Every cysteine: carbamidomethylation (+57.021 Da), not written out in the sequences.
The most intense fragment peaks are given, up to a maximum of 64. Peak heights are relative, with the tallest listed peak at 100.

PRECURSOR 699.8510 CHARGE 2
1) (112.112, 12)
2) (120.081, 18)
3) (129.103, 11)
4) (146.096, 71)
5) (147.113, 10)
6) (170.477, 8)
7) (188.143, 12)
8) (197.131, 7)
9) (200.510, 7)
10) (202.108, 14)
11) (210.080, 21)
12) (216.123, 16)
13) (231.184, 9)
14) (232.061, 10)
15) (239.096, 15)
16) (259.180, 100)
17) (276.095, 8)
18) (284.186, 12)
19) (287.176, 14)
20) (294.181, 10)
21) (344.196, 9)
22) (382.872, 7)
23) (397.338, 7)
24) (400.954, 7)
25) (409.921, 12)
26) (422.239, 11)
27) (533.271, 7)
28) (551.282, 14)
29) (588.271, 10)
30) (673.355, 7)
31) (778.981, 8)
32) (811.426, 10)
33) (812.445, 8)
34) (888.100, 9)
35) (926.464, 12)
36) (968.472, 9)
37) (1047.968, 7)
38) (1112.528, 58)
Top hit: [Delta:H(2)C(2)]-IFGEDFIEQFK
Reliability: 85%
Calculated mass: 1397.6867 Da
Precursor mass error: +0.5 ppm
Backbone bonds with an ion: 8 of 10
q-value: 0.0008
Protein match: Heat shock 70 kDa protein 12A (Hspa12a, Q8K0U4)
Protein positions: 362-372
Organism: Mus musculus
Measured neutral mass: 1397.687 Da
Residues whose order the peaks leave open: I1-F2, F6-I7
Fragment assignments:
1) (112.112, 12) <a1>
2) (120.081, 18) <Imm-F>
3) (129.103, 11) <y1-H2O>
4) (146.096, 71) <n/a>
5) (147.113, 10) <y1>
6) (170.477, 8) <n/a>
7) (188.143, 12) <n/a>
8) (197.131, 7) <n/a>
9) (200.510, 7) <n/a>
10) (202.108, 14) <n/a>
11) (210.080, 21) <n/a>
12) (216.123, 16) <n/a>
13) (231.184, 9) <n/a>
14) (232.061, 10) <n/a>
15) (239.096, 15) <n/a>
16) (259.180, 100) <a2>
17) (276.095, 8) <n/a>
18) (284.186, 12) <n/a>
19) (287.176, 14) <b2>
20) (294.181, 10) <y2>
21) (344.196, 9) <b3>
22) (382.872, 7) <n/a>
23) (397.338, 7) <n/a>
24) (400.954, 7) <n/a>
25) (409.921, 12) <n/a>
26) (422.239, 11) <y3>
27) (533.271, 7) <y4-H2O>
28) (551.282, 14) <y4>
29) (588.271, 10) <b5>
30) (673.355, 7) <n/a>
31) (778.981, 8) <n/a>
32) (811.426, 10) <y6>
33) (812.445, 8) <n/a>
34) (888.100, 9) <n/a>
35) (926.464, 12) <y7>
36) (968.472, 9) <n/a>
37) (1047.968, 7) <n/a>
38) (1112.528, 58) <y9>

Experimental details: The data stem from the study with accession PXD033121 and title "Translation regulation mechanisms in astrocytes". Organism(s): Mus musculus. The protease here was trypsin. MS/MS on Q Exactive HF, fragmentation by HCD.